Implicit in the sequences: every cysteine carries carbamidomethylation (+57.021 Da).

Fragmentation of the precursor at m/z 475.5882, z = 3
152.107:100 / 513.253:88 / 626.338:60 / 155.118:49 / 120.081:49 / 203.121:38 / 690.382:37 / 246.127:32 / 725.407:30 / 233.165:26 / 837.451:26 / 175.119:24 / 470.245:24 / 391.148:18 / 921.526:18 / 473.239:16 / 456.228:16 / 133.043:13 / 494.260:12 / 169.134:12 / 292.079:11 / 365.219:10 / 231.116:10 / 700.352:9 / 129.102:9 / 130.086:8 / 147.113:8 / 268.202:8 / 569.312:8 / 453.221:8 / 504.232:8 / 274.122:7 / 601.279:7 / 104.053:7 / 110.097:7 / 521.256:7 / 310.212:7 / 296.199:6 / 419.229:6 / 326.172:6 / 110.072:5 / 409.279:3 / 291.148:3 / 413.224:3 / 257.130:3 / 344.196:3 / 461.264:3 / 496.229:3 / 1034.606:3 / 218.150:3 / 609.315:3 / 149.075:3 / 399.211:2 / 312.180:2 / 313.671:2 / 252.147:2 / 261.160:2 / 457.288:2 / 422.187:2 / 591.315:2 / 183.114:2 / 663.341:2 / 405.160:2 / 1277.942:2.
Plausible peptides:
#1 VMCIK(+68.03)VLGGSHR, secure
Modifications: crotonylation on K5
Molecular formula: C61H105N19O16S2
Monoisotopic mass: 1423.7428 Da
Precursor error: -0.0 ppm
Source protein: Large ribosomal subunit protein uL14 (rplN, P0ADY5)
Position in protein: 19-30
Organism: Escherichia coli
Matched peaks:
152.107:100 none / 513.253:88 y5 / 626.338:60 y6 / 155.118:49 none / 120.081:49 none / 203.121:38 a2 / 690.382:37 none / 246.127:32 none / 725.407:30 y7 / 233.165:26 none / 837.451:26 none / 175.119:24 y1 / 470.245:24 internal-CIK(+68.03) / 391.148:18 b3 / 921.526:18 y8 / 473.239:16 none / 456.228:16 y4 / 133.043:13 immonium C(cam) / 494.260:12 none / 169.134:12 none / 292.079:11 none / 365.219:10 none / 231.116:10 b2 / 700.352:9 b5 / 129.102:9 none / 130.086:8 none / 147.113:8 none / 268.202:8 none / 569.312:8 internal-CIK(+68.03)V / 453.221:8 none / 504.232:8 b4 / 274.122:7 none / 601.279:7 internal-MCIK(+68.03) / 104.053:7 immonium M / 110.097:7 none / 521.256:7 none / 310.212:7 none / 296.199:6 none / 419.229:6 none / 326.172:6 none / 110.072:5 immonium H / 409.279:3 internal-IK(+68.03)V / 291.148:3 none / 413.224:3 none / 257.130:3 y5++ / 344.196:3 none / 461.264:3 y8++ / 496.229:3 y5-NH3 / 1034.606:3 y9 / 218.150:3 none / 609.315:3 y6-NH3 / 149.075:3 none / 399.211:2 y3 / 312.180:2 y2 / 313.671:2 y6++ / 252.147:2 none / 261.160:2 none / 457.288:2 none / 422.187:2 none / 591.315:2 none / 183.114:2 none / 663.341:2 y11++ / 405.160:2 internal-MCI / 1277.942:2 none.

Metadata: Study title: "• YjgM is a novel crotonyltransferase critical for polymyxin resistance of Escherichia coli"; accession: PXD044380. Sample: Escherichia coli. Sample conditions: material: whole-cell protein; genotype: wild type; extract: crotonyl-lysine peptide enrichment. Peptides were produced with trypsin as the protease. Note that the data were acquired on Q Exactive with HCD fragmentation.